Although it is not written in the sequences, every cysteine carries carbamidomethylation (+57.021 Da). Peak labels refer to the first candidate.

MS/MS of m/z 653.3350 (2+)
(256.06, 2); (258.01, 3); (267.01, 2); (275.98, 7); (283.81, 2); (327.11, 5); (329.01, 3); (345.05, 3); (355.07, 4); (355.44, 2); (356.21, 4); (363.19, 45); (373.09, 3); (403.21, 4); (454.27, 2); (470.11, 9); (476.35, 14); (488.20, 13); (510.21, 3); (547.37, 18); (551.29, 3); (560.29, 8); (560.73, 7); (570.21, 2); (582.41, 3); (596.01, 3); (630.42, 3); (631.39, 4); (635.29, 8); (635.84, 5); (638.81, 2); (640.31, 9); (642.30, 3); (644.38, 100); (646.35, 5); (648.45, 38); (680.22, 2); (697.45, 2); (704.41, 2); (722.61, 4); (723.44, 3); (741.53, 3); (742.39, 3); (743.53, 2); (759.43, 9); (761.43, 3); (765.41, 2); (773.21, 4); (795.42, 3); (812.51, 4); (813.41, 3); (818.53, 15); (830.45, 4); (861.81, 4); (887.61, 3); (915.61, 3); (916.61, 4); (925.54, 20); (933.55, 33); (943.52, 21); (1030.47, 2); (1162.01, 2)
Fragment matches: [(363.19, "y3"), (476.35, "y4"), (547.37, "y5"), (648.45, "y6"), (761.43, "y7"), (818.53, "y8"), (933.55, "y9"), (488.20, "b5"), (759.43, "b8"), (830.45, "b9"), (943.52, "b10"), (1030.47, "b11"), (631.39, "y6-NH3"), (916.61, "y9-NH3"), (256.06, "b3-H2O"), (470.11, "b5-H2O"), (640.31, "b7-H2O"), (812.51, "b9-H2O"), (925.54, "b10-H2O"), (644.38, "precursor-H2O^2")]
Candidate peptides:
  ADSVDGLTALSEK (99%)
Mods: none
Molecular formula: C54H92N14O23
Calculated mass: 1304.6460 Da
Share of listed intensity explained: 72%
Backbone bonds with an ion: 8 of 12
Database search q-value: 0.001
Protein: Corrinoid/iron-sulfur protein large subunit (DSCO28_59720, A0A5K7ZZ20)
Residues: 208-220

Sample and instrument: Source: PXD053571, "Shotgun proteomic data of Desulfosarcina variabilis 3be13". This one is from Desulfosarcina variabilis str. Montpellier. Cell pellets lysed in urea/thiourea, reduced, alkylated, trypsin digested in solution; nanoLC 240-min gradient, captive spray, amaZon speed ETD ion trap, positive mode, top 20 MS/MS. Recorded for this sample: strain: 3be13; material: cell pellet. Digestion of the proteins employed trypsin. The instrument used was Bruker Daltonics amaZon series. MS2 resolution: low (0.5 m/z tolerance).